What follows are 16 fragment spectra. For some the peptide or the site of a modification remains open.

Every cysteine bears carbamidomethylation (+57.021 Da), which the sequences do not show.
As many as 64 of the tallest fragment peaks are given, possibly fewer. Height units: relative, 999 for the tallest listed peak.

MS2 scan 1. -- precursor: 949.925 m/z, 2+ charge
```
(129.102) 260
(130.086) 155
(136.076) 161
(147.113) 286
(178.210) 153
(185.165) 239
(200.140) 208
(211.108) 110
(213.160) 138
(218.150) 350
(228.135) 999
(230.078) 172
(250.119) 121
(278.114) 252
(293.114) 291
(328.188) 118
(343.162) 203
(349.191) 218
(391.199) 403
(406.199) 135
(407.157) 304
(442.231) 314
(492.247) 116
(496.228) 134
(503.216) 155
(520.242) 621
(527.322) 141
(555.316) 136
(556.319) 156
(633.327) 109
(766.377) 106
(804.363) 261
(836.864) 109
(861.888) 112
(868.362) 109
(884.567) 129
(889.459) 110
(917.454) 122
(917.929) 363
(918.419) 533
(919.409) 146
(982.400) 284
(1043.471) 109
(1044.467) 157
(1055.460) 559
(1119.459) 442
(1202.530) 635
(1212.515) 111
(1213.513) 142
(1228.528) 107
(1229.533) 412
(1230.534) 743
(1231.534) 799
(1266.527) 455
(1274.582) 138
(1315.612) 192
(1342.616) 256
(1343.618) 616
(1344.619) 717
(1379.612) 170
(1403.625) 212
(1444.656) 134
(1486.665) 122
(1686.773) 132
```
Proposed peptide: INYEIFHNNEEM[Oxidation]MAK
Confidence: good, 95%
Other candidates: INYEIFHNNEEMM[Oxidation]AK - speculative, 5%
Share of listed intensity explained: 57%
Labelled peaks for the first candidate:
* 129.102 = y1-H2O+
* 130.086 = y1-NH3+
* 136.076 = imm(Y)
* 147.113 = y1+
* 200.140 = a2+
* 211.108 = b2-NH3+
* 218.150 = y2+
* 228.135 = b2+
* 349.191 = y3+
* 391.199 = b3+
* 406.199 = internal YEI
* 407.157 = internal NYE
* 492.247 = a4+
* 496.228 = y4+
* 503.216 = b4-NH3+
* 520.242 = b4+
* 633.327 = b5+
* 804.363 = y7-CH4SO+
* 868.362 = y7+
* 889.459 = a7+
* 917.454 = b7+
* 917.929 = prec-CH4SO++
* 918.419 = prec-CH4SO++ isotope
* 982.400 = y8+
* 1055.460 = y9-CH4SO+
* 1119.459 = y9+
* 1202.530 = y10-CH4SO+
* 1266.527 = y10+
* 1274.582 = b10+
* 1315.612 = y11-CH4SO+
* 1379.612 = y11+
* 1403.625 = b11+
* 1444.656 = y12-CH4SO+
* 1486.665 = b12-CH4SO+

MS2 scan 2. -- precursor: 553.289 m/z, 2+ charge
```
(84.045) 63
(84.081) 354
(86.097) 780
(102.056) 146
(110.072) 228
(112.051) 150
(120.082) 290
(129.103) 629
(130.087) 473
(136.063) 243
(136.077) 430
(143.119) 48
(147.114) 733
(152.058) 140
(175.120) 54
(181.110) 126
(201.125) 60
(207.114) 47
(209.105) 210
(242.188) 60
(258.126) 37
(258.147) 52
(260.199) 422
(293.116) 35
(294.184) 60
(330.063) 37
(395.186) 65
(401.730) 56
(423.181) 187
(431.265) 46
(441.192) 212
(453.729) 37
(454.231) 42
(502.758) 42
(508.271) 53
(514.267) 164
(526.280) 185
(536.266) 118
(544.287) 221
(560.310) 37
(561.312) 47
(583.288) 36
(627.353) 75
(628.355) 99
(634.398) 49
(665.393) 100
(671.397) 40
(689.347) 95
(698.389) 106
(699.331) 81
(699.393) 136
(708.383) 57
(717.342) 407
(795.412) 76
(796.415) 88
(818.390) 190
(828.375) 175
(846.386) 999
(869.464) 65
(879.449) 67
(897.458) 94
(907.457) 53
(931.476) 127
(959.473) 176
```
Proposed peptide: unknown

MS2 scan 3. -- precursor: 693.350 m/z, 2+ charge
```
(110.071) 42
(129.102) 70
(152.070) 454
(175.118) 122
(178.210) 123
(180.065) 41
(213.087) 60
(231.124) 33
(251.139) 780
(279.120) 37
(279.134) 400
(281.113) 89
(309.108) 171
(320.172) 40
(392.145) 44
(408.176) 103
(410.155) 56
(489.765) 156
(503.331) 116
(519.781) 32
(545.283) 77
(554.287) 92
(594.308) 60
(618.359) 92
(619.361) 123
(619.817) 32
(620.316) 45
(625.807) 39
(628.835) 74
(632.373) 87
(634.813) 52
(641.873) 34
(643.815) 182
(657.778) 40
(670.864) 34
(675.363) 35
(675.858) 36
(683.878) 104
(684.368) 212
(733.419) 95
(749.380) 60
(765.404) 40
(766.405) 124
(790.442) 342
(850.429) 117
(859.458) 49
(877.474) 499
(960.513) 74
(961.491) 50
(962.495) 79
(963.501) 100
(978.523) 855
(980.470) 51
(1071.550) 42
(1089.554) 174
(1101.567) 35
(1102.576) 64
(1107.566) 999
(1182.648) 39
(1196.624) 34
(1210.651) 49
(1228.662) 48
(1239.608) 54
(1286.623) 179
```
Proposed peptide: unassigned

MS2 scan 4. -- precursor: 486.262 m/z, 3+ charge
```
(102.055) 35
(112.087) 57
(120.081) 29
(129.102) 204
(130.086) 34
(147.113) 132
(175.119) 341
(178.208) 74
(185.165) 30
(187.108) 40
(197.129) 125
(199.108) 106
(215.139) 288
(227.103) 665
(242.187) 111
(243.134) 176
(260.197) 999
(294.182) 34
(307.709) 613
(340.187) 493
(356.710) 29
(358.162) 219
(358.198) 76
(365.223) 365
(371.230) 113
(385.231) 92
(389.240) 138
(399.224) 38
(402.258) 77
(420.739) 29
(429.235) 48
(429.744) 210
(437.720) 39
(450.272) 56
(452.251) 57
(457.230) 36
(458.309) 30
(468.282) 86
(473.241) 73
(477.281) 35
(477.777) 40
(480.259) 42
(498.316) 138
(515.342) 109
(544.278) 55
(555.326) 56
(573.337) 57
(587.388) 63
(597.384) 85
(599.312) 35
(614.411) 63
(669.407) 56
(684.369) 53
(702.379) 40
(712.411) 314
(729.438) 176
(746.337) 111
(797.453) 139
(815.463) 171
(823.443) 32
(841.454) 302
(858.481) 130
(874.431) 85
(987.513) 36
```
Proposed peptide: no peptide assigned

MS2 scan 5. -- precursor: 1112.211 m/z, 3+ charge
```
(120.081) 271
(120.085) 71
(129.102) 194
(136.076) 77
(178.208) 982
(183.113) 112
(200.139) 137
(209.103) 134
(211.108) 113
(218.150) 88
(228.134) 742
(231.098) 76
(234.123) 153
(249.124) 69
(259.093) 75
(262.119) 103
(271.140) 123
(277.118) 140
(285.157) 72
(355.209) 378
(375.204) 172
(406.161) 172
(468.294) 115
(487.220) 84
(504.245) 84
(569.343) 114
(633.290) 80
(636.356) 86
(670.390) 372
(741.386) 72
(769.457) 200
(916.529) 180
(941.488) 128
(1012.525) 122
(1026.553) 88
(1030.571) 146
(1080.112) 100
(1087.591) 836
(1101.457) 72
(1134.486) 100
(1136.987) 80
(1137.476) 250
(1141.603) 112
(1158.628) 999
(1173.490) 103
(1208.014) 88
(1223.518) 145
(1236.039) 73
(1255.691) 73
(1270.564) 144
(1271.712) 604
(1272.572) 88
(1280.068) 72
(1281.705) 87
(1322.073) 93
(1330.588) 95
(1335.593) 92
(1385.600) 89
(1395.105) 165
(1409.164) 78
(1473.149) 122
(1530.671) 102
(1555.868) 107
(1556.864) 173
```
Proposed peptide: unidentified

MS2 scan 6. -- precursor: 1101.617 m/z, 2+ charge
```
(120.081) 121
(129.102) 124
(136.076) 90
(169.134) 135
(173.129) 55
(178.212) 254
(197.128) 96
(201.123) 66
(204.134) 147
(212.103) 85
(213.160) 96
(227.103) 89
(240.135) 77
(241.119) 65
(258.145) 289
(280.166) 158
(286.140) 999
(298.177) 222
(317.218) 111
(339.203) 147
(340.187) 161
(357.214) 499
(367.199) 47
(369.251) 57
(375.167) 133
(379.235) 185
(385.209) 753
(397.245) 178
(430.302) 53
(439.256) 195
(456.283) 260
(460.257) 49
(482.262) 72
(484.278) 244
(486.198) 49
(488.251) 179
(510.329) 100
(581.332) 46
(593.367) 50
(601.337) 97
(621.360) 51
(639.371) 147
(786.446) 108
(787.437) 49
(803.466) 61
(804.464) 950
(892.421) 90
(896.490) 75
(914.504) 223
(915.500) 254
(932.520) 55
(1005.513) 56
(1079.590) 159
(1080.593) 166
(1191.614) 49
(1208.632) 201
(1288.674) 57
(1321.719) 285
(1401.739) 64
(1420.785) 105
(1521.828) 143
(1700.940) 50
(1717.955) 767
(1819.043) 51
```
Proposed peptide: N[Deamidated]GIVVPVTVIEFQPNYIIGK as its M+1 isotope
Confidence: firm, 99%
Share of listed intensity explained: 80%
Labelled peaks:
* 120.081 = imm(F)
* 129.102 = y1-H2O+
* 136.076 = imm(Y)
* 169.134 = internal VP-CO
* 173.129 = internal VT-CO
* 197.128 = internal VP
* 201.123 = internal VT
* 204.134 = y2+
* 212.103 = internal PN
* 213.160 = internal IV
* 258.145 = a3+
* 280.166 = internal PVT-H2O
* 286.140 = b3+
* 298.177 = internal PVT
* 317.218 = y3+
* 357.214 = a4+
* 367.199 = b4-H2O+
* 369.251 = internal GIVV
* 375.167 = internal PNY
* 385.209 = b4+
* 397.245 = internal VPVT
* 430.302 = y4+
* 456.283 = a5+
* 484.278 = b5+
* 488.251 = internal PNYI
* 510.329 = internal PVTVI
* 581.332 = b6+
* 593.367 = y5+
* 601.337 = internal PNYII
* 639.371 = internal PVTVIE
* 787.437 = y7-NH3+
* 804.464 = y7+
* 915.500 = y8-NH3+
* 932.520 = y8+
* 1079.590 = y9+
* 1080.593 = y9+ isotope
* 1191.614 = y10-NH3+
* 1208.632 = y10+
* 1321.719 = y11+
* 1420.785 = y12+
* 1521.828 = y13+
* 1700.940 = y15-NH3+
* 1717.955 = y15+

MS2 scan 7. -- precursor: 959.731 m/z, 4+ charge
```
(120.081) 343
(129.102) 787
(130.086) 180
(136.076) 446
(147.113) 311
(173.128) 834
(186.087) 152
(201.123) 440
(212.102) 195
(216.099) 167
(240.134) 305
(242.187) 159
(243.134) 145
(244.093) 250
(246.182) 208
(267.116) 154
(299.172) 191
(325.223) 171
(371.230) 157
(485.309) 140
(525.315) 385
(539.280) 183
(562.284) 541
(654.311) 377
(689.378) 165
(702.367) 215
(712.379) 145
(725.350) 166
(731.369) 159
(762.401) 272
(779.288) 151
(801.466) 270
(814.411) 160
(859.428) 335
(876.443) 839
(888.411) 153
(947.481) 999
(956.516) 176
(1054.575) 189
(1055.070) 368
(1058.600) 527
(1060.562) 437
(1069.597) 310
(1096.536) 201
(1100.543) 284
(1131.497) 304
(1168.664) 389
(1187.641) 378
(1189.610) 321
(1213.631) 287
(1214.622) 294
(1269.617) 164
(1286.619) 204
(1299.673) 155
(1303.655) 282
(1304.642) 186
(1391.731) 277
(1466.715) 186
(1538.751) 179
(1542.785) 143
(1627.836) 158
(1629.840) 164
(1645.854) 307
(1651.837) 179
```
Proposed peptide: none found

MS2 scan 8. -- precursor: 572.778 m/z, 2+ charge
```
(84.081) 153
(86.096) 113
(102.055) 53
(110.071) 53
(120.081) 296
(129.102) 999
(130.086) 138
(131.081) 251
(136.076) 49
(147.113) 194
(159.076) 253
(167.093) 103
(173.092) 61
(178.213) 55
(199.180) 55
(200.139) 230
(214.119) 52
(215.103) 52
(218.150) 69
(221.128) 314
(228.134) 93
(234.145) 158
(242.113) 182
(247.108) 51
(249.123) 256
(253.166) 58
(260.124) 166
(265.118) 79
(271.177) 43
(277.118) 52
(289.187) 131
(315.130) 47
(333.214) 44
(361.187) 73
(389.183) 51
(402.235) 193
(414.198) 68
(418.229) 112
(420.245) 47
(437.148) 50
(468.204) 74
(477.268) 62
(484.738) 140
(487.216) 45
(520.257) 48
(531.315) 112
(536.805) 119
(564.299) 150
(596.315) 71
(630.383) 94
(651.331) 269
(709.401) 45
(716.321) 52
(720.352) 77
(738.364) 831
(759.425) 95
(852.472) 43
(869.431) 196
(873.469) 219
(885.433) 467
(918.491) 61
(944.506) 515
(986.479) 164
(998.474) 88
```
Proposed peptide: KNYNRSM[Oxidation]SK as its M+1 isotope
Confidence: tentative, 50%
Other candidates: KN[Deamidated]YNRSM[Oxidation]SK - tentative, 40%
Labelled peaks for the first candidate:
* 84.081 = imm(K-NH3)
* 129.102 = y1-H2O+
* 130.086 = y1-NH3+
* 136.076 = imm(Y)
* 147.113 = y1+
* 234.145 = y2+
* 389.183 = b3-NH3+
* 468.204 = y4+
* 520.257 = b4+
* 720.352 = y6-H2O+
* 738.364 = y6+
* 998.474 = y8-NH3+

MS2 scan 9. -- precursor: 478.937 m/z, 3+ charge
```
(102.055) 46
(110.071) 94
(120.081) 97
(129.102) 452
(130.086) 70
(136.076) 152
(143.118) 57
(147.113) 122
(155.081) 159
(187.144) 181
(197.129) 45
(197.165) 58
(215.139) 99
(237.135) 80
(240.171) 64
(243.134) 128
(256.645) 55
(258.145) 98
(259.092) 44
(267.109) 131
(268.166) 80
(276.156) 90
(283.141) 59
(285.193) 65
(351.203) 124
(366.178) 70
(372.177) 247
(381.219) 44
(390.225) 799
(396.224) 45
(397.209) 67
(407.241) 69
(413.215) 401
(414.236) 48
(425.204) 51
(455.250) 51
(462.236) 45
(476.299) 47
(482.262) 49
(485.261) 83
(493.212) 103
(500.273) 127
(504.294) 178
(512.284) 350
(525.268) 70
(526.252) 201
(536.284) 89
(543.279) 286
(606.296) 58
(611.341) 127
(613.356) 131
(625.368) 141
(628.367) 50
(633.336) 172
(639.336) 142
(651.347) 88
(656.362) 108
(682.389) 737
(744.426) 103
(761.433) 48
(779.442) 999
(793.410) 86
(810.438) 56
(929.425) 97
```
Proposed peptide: unidentified

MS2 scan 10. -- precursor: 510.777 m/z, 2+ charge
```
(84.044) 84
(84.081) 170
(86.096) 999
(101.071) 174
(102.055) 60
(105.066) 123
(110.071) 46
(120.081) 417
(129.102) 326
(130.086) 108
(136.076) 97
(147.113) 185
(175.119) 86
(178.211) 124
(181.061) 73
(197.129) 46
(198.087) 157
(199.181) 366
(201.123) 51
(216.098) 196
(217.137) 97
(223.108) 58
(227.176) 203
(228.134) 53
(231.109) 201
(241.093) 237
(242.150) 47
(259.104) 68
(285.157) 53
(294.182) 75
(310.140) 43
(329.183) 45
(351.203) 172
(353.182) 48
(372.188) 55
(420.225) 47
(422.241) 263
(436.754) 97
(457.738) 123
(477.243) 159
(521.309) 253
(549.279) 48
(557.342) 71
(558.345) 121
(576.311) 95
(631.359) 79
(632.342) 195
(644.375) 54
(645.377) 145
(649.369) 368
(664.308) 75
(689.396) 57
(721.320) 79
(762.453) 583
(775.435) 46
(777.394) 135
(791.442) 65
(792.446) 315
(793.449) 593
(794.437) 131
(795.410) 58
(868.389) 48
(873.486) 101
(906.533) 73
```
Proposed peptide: [Acetyl]-SQLQVAGFK as its M+1 isotope
Confidence: fair, 65%
Other candidates: [Acetyl]-SQ[Deamidated]LQVAGFK - speculative, 25%
Labelled peaks for the first candidate:
* 84.044 = imm(Q-NH3)
* 84.081 = imm(K-NH3)
* 86.096 = imm(L/I)
* 101.071 = imm(Q)
* 102.055 = a1+
* 120.081 = imm(F)
* 129.102 = y1-H2O+
* 130.086 = y1-NH3+
* 147.113 = y1+
* 228.134 = internal VAG
* 294.182 = y2+
* 351.203 = y3+
* 353.182 = b3-H2O+
* 422.241 = y4+
* 521.309 = y5+
* 632.342 = y6-NH3+
* 649.369 = y6+
* 762.453 = y7+
* 873.486 = y8-NH3+

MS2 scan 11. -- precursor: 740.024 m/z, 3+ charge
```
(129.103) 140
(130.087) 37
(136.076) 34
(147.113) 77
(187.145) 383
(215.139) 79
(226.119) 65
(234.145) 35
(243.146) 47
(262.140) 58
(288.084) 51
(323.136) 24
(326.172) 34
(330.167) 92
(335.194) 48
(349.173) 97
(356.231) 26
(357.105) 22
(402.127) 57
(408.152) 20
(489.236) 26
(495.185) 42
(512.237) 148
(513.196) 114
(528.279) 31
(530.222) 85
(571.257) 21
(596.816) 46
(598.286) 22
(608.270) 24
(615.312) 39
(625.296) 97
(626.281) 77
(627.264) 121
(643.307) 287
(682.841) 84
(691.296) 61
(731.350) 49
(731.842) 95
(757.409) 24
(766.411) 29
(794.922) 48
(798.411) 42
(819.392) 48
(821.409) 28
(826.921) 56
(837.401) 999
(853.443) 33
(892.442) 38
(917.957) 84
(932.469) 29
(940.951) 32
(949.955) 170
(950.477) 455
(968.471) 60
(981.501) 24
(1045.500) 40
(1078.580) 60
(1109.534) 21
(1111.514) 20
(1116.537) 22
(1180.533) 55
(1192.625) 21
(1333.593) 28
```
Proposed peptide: [Acetyl]-AN[Deamidated]PNIRDSDNKLPIDYSDK
Confidence: tentative, 60%
Other candidates: [Acetyl]-ANPN[Deamidated]IRDSDNKLPIDYSDK - speculative, 20%; [Acetyl]-ANPNIRDSDNKLPIDYSDK as its M+1 isotope - speculative, 5%
Labelled peaks for the first candidate:
* 129.103 = y1-H2O+
* 130.087 = y1-NH3+
* 136.076 = imm(Y)
* 147.113 = y1+
* 243.146 = internal NK
* 262.140 = y2+
* 326.172 = internal PID
* 349.173 = y3+
* 356.231 = internal NKL
* 489.236 = internal PIDY
* 512.237 = y4+
* 596.816 = y10++
* 626.281 = b11-NH3++
* 627.264 = y5+
* 691.296 = internal PIDYSD
* 731.350 = b13-NH3++
* 819.392 = y7-H2O+
* 837.401 = y7+
* 932.469 = y8-H2O+
* 950.477 = y8+
* 1078.580 = y9+
* 1109.534 = prec++
* 1192.625 = y10+

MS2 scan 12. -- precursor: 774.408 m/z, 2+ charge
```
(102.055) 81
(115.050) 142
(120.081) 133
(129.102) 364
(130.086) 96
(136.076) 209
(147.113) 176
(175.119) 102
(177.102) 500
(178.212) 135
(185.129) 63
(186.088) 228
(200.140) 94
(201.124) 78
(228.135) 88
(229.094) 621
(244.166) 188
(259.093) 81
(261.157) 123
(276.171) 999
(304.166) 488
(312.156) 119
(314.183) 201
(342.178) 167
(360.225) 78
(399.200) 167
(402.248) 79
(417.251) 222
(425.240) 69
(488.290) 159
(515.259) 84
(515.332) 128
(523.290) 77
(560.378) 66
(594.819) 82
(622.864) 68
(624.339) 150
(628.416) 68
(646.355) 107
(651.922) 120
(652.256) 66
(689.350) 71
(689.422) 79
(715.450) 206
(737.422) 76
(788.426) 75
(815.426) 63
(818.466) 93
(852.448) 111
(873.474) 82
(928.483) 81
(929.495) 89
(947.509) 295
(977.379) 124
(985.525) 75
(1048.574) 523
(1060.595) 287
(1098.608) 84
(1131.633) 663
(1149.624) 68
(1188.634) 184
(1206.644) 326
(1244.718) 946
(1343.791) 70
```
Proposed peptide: [Acetyl]-AN[Deamidated]IGTPVDITYVNK
Confidence: good, 90%
Share of listed intensity explained: 24%
Labelled peaks:
* 129.102 = y1-H2O+
* 130.086 = y1-NH3+
* 136.076 = imm(Y)
* 147.113 = y1+
* 261.157 = y2+
* 312.156 = internal PVD
* 360.225 = y3+
* 425.240 = internal PVDI
* 523.290 = y4+
* 594.819 = y11-H2O++
* 624.339 = y5+
* 689.350 = internal PVDITY
* 737.422 = y6+
* 852.448 = y7+
* 1048.574 = y9+
* 1149.624 = y10+
* 1188.634 = y11-H2O+
* 1206.644 = y11+

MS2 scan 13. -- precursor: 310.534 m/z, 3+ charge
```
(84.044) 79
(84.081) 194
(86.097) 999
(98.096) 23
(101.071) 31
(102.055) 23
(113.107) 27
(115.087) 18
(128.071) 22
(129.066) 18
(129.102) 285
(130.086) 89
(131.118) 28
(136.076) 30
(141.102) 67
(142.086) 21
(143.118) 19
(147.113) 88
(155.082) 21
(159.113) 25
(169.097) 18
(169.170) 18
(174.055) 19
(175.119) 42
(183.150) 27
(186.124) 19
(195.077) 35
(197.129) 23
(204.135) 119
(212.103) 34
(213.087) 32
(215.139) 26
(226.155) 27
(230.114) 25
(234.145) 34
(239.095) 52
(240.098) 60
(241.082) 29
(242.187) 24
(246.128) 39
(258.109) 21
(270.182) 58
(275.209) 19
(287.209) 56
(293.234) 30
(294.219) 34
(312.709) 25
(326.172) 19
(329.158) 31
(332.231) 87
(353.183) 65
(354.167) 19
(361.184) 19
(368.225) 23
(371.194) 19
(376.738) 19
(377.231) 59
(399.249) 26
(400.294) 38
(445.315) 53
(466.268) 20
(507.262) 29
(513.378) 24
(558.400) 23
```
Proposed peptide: [Acetyl]-TQVLKIGK as its M+1 isotope
Confidence: firm, 99%
Share of listed intensity explained: 59%
Labelled peaks:
* 84.044 = imm(Q-NH3)
* 84.081 = imm(K-NH3)
* 86.097 = imm(L/I)
* 101.071 = imm(Q)
* 129.102 = y1-H2O+
* 130.086 = y1-NH3+
* 147.113 = y1+
* 159.113 = y3++
* 186.124 = y2-H2O+
* 204.135 = y2+
* 242.187 = internal LK
* 353.183 = b3-H2O+
* 354.167 = b3-NH3+
* 371.194 = b3+
* 445.315 = y4+
* 466.268 = b4-H2O+
* 558.400 = y5+

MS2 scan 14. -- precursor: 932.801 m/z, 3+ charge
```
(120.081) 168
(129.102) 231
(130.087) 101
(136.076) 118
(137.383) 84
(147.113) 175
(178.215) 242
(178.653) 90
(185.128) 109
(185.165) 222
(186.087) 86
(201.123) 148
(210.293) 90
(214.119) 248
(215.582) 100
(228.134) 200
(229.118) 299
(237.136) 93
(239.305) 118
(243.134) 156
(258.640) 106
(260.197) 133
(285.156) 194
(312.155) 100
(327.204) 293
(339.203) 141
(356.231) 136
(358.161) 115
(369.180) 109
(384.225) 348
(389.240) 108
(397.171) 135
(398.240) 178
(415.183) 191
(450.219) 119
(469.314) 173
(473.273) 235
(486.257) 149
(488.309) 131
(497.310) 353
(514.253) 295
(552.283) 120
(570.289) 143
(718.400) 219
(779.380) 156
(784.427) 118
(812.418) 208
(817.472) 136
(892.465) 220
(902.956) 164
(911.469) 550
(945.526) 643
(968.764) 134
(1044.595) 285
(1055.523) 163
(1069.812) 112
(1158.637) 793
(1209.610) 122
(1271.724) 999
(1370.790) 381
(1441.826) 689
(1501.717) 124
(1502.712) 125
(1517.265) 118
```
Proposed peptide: unassigned

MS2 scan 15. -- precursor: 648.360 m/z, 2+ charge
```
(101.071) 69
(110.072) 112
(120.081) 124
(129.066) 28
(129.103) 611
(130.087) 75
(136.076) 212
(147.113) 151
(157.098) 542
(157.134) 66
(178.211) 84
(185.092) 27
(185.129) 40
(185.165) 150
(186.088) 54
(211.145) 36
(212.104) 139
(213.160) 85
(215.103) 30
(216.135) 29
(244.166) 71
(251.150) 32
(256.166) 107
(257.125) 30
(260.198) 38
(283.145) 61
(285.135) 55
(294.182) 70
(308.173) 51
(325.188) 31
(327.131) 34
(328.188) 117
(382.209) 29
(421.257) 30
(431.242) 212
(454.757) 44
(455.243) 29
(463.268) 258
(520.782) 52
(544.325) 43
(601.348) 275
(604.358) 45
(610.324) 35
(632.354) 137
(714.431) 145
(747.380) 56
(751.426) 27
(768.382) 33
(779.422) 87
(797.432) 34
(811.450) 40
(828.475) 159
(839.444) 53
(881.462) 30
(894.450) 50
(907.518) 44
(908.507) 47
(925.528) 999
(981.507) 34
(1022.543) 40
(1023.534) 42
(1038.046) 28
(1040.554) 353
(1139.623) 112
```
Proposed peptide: [Acetyl]-LVDPNIGLHFK as its M+1 isotope
Confidence: firm, 99%
Share of listed intensity explained: 66%
Labelled peaks:
* 110.072 = imm(H)
* 120.081 = imm(F)
* 129.103 = y1-H2O+
* 130.087 = y1-NH3+
* 147.113 = y1+
* 212.104 = internal PN
* 215.103 = internal VD
* 251.150 = internal LH
* 285.135 = internal HF
* 294.182 = y2+
* 308.173 = internal GLH
* 325.188 = internal PNI
* 327.131 = internal DPN
* 382.209 = internal PNIG
* 421.257 = internal IGLH
* 431.242 = y3+
* 454.757 = y8-NH3++
* 455.243 = internal GLHF
* 463.268 = y8++
* 520.782 = y9++
* 544.325 = y4+
* 601.348 = y5+
* 632.354 = internal PNIGLH
* 714.431 = y6+
* 811.450 = y7-NH3+
* 828.475 = y7+
* 908.507 = y8-NH3+
* 925.528 = y8+
* 1022.543 = y9-H2O+
* 1023.534 = y9-NH3+
* 1040.554 = y9+
* 1139.623 = y10+

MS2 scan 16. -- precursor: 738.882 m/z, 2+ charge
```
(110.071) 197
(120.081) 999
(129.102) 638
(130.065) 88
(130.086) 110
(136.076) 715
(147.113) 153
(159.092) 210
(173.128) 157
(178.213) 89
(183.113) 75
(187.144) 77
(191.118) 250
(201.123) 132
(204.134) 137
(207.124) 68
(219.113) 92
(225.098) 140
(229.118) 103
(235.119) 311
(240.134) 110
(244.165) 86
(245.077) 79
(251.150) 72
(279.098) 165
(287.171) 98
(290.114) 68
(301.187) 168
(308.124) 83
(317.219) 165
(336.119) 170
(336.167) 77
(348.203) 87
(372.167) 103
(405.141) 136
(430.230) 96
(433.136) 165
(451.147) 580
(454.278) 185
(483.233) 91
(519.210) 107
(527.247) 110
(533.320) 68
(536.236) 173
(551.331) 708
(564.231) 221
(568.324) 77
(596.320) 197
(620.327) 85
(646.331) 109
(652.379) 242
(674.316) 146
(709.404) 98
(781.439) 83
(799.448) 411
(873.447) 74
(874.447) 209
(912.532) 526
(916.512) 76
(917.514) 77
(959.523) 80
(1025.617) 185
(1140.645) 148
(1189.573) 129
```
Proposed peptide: N[Deamidated]GYDILFTPHIGK as its M+1 isotope
Confidence: firm, 99%
Share of listed intensity explained: 68%
Labelled peaks:
* 110.071 = imm(H)
* 120.081 = imm(F)
* 129.102 = y1-H2O+
* 130.086 = y1-NH3+
* 136.076 = imm(Y)
* 147.113 = y1+
* 201.123 = internal DI-CO
* 204.134 = y2+
* 207.124 = internal PH-CO
* 229.118 = internal DI
* 235.119 = internal PH
* 251.150 = internal HI
* 279.098 = internal YD
* 308.124 = a3+
* 317.219 = y3+
* 336.119 = b3+
* 336.167 = internal TPH
* 348.203 = internal PHI
* 433.136 = b4-H2O+
* 451.147 = b4+
* 454.278 = y4+
* 483.233 = internal FTPH
* 536.236 = a5+
* 551.331 = y5+
* 564.231 = b5+
* 652.379 = y6+
* 781.439 = y7-H2O+
* 799.448 = y7+
* 912.532 = y8+
* 1025.617 = y9+
* 1140.645 = y10+

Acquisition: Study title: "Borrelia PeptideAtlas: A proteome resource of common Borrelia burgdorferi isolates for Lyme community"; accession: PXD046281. Derived from Borreliella burgdorferi.